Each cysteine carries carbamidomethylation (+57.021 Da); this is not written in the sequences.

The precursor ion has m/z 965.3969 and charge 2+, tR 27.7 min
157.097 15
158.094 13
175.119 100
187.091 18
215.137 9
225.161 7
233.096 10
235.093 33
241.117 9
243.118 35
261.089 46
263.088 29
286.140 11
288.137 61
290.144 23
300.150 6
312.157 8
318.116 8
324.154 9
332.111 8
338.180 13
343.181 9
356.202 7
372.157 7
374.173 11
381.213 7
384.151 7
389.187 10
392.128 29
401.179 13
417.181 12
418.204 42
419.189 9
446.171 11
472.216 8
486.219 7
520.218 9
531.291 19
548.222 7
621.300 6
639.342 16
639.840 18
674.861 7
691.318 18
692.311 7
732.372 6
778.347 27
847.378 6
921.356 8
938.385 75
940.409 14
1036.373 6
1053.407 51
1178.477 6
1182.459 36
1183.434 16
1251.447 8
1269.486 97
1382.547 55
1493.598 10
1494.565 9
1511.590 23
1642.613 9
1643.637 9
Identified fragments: y1 at 175.12; y2 at 290.14; y3 at 418.20; y4 at 531.29; y5 at 691.32; y6 at 778.35; y7 at 938.39; y8 at 1053.41; y9 at 1182.46; y10 at 1269.49; y11 at 1382.55; y12 at 1511.59; b2 at 157.10; b3 at 288.14; b5 at 548.22; y1-NH3 at 158.09; y3-NH3 at 401.18; y7-NH3 at 921.36; y8-NH3 at 1036.37; y12-H2O at 1493.60; b13-H2O at 1494.57; internal ME-CO at 233.10; internal MM-CO at 235.09; internal ME at 261.09; internal MM at 263.09; internal SED at 332.11; internal MEL at 374.17; internal MME at 392.13
Likeliest peptide: GVMMELSEDCSCIQDR [firm, 99%]
Modified residues: only the fixed ones; Molecular formula: C74H124N22O30S4; Monoisotopic mass: 1928.7737 Da; Precursor error: +2.9 ppm; Explained intensity: 70%; Backbone bonds with an ion: 14 of 15; Protein's organism: Mus musculus; Residues whose order the peaks leave open: G1-V2

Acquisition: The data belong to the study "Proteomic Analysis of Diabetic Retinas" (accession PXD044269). Sample origin: Mus musculus. Recorded for this sample: strain: C57BL/6J; material: retina; extract: global proteome (no glycan enrichment). The proteins underwent trypsin digestion. Which instrument and fragmentation? LTQ Orbitrap Velos and HCD.